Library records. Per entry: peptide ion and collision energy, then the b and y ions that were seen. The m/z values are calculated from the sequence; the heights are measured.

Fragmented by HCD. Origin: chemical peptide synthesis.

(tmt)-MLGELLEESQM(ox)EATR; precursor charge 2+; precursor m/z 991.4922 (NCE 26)
175.119; 33 <y1>
347.204; 33 <y3>
361.211; 100 <b1>
474.295; 100 <b2>
660.359; 100 <b4>
773.443; 67 <b5>
838.372; 67 <y7>
886.527; 67 <b6>
967.415; 33 <y8>
1015.570; 67 <b7>
1144.612; 67 <b8>
1209.542; 33 <y10>
1508.690; 33 <y13>

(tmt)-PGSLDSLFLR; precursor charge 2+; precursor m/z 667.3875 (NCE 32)
175.119; 35 <y1>
288.203; 3 <y2>
384.244; 4 <b2>
435.271; 2 <y3>
471.276; 6 <b3>
548.355; 2 <y4>
584.361; 6 <b4>
635.388; 100 <y5>
699.387; 89 <b5>
750.414; 7 <y6>
786.419; 22 <b6>
863.499; 4 <y7>
899.504; 41 <b7>
950.531; 5 <y8>
1007.552; 11 <y9>
1046.572; 39 <b8>
1159.656; 27 <b9>

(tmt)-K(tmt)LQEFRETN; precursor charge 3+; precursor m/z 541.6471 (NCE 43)
133.061; 43 <y1>
234.108; 8 <y2>
294.218; 34 <b1²⁺>
350.760; 32 <b2²⁺>
398.185; 6 <y6²⁺>
414.789; 67 <b3²⁺>
479.310; 100 <b4²⁺>
519.252; 4 <y4>
552.845; 38 <b5²⁺>
587.428; 14 <b1>
666.321; 21 <y5>
795.363; 7 <y6>
1036.506; 7 <y8>

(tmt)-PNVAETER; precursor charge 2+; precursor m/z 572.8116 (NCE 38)
175.119; 100 <y1>
304.162; 7 <y2>
405.209; 34 <y3>
441.266; 19 <b2>
534.252; 7 <y4>
540.334; 33 <b3>
605.289; 11 <y5>
611.371; 38 <b4>
704.357; 14 <y6>
740.414; 57 <b5>
818.400; 9 <y7>
841.462; 16 <b6>
970.504; 31 <b7>

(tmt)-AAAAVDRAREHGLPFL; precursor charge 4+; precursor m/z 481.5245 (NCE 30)
132.102; 20 <y1>
279.170; 1 <y2>
376.223; 2 <y3>
459.923; 2 <b11³⁺>
478.930; 19 <b12³⁺>
516.625; 100 <b13³⁺>
517.951; 2 <y14³⁺>
548.976; 22 <b14³⁺>
597.999; 62 <b15³⁺>
598.338; 65 <y10²⁺>
728.414; 1 <b6>

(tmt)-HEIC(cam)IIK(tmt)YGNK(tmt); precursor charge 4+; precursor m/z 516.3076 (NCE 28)
248.639; 13 <b2²⁺>
305.182; 23 <b3²⁺>
355.705; 5 <y4²⁺>
367.229; 10 <b1>
376.276; 8 <y1>
385.197; 91 <b4²⁺>
394.253; 6 <y6³⁺>
431.948; 3 <y7³⁺>
441.739; 28 <b5²⁺>
451.609; 67 <b7³⁺>
485.292; 5 <y8³⁺>
490.319; 15 <y2>
496.272; 31 <b2>
498.281; 6 <b6²⁺>
505.963; 6 <b8³⁺>
522.986; 1 <y9³⁺>
524.971; 4 <b9³⁺>
534.334; 100 <y5²⁺>
547.340; 27 <y3>
590.876; 80 <y6²⁺>
609.356; 18 <b3>
647.418; 37 <y7²⁺>
676.910; 8 <b7²⁺>
710.403; 17 <y4>
727.434; 39 <y8²⁺>
769.386; 11 <b4>
783.976; 1 <y9²⁺>
882.471; 6 <b5>

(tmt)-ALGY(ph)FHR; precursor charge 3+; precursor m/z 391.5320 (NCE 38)
156.593; 22 <y2²⁺>
175.119; 85 <y1>
230.127; 8 <y3²⁺>
301.207; 100 <b1>
312.178; 58 <y2>
414.291; 35 <b2>
459.246; 31 <y3>
471.313; 76 <b3>
702.276; 8 <y4>
714.343; 14 <b4>
759.297; 20 <y5>

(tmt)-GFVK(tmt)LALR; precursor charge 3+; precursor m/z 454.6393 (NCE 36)
175.119; 85 <y1>
287.192; 7 <b1>
288.203; 5 <y2>
359.240; 5 <y3>
415.295; 5 <y5²⁺>
434.260; 13 <b2>
445.797; 75 <b4²⁺>
464.829; 8 <y6²⁺>
472.324; 6 <y4>
502.339; 60 <b5²⁺>
533.328; 7 <b3>
537.857; 100 <b6²⁺>
538.363; 65 <y7²⁺>
594.399; 36 <b7²⁺>
829.582; 2 <y5>
890.586; 2 <b4>
1003.670; 2 <b5>

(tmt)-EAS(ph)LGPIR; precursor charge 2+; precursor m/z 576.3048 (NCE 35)
175.119; 100 <y1>
288.203; 3 <y2>
359.213; 39 <b1>
385.256; 27 <y3>
430.250; 19 <b2>
442.277; 39 <y4>
555.361; 76 <y5>
767.354; 18 <b5>
977.491; 7 <b7>

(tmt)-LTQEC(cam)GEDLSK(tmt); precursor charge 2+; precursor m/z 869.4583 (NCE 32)
343.254; 67 <b1>
376.276; 44 <y1>
444.302; 36 <b2>
463.308; 44 <y2>
572.361; 29 <b3>
576.392; 100 <y3>
691.419; 30 <y4>
698.335; 2 <y10²⁺>
701.403; 41 <b4>
820.461; 8 <y5>
861.434; 39 <b5>
877.483; 30 <y6>
918.455; 9 <b6>
1037.513; 38 <y7>
1047.498; 21 <b7>
1162.525; 83 <b8>
1166.556; 28 <y8>
1275.609; 21 <b9>
1294.615; 18 <y9>
1362.641; 14 <b10>
1395.662; 48 <y10>

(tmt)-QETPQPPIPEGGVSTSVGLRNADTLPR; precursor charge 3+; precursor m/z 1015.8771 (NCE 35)
175.119; 17 <y1>
272.172; 14 <y2>
358.229; 28 <b1>
486.303; 100 <y4>
487.271; 41 <b2>
588.319; 72 <b3>
786.410; 14 <y7>
793.436; 41 <y15²⁺>
813.430; 79 <b5>
850.458; 24 <y17²⁺>
963.506; 28 <y19²⁺>
1007.536; 7 <b7>
1068.574; 7 <y21²⁺>
1117.100; 55 <y22²⁺>
1120.620; 17 <b8>
1229.656; 41 <y24²⁺>
1280.180; 10 <y25²⁺>
1280.664; 34 <b23²⁺>
1344.701; 7 <y26²⁺>
1436.256; 3 <b26²⁺>
1585.866; 3 <y15>
1747.906; 3 <b15>